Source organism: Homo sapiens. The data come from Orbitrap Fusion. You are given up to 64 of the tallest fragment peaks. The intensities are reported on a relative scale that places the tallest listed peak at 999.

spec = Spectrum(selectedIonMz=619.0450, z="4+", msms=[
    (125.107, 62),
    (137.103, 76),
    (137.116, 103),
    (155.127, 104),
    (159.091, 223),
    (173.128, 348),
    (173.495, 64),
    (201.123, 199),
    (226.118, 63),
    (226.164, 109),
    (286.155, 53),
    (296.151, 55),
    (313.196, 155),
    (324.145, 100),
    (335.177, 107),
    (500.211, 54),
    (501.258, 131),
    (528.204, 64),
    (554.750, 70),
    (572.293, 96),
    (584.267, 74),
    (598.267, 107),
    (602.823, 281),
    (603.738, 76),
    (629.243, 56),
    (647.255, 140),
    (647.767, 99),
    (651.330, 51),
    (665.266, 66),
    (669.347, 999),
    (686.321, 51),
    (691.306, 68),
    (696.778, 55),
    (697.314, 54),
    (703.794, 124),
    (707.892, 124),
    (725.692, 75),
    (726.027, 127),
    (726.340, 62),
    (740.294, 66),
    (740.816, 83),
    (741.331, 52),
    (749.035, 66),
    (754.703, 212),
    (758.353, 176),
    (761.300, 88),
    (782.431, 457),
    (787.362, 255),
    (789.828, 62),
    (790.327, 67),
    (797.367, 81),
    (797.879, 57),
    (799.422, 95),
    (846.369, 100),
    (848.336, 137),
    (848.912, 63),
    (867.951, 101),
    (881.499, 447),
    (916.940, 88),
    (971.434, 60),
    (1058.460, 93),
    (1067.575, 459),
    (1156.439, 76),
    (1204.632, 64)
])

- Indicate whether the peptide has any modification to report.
  Yes, it has phosphorylation on S10 and a heavy SILAC label on K23.

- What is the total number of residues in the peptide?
  Peptide length = 23 residues.

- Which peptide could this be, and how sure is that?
    LSSESHHGGS(ph)PIHWVLPAGMSAK(+8) (prob. 0.98)

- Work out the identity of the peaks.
  y7 at 669.347, y10 at 1067.575, y8 at 782.431, y9 at 881.499, a2 at 173.128, y11^2 at 602.823, y22^3 at 787.362, imm. W at 159.091, b2 at 201.123, y21^3 at 758.353, y3 at 313.196, y5 at 501.258, b13^2 at 703.794, y13^2 at 707.892, y2 at 226.164, y7^2 at 335.177, y1 at 155.127, y1-H2O at 137.116, y17-H3PO4^2 at 867.951, internal-HW at 324.145, b15^2 at 846.369, y6 at 572.293, y16-H3PO4^2 at 799.422, b11-H3PO4 at 1058.460, y17^2 at 916.940, b11 at 1156.439, y11 at 1204.632, internal-PAG at 226.118, internal-HW-CO at 296.151, internal-WV at 286.155, y19^3 at 686.321

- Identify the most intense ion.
  The ion observed at m/z 669.347 is y7. It represents the last 7 residues (PAGMSAK), charge 1+.

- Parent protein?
  YTH domain-containing protein 1 (YTHDC1, Q96MU7), residues 415 to 437.

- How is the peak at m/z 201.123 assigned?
  m/z 201.123 corresponds to b2, i.e. the first 2 residues (LS), charge 1+.

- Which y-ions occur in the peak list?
  y1, y2, y3, y5, y6, y7, y8, y9, y10, y11, y13, y17, y19, y21 and y22.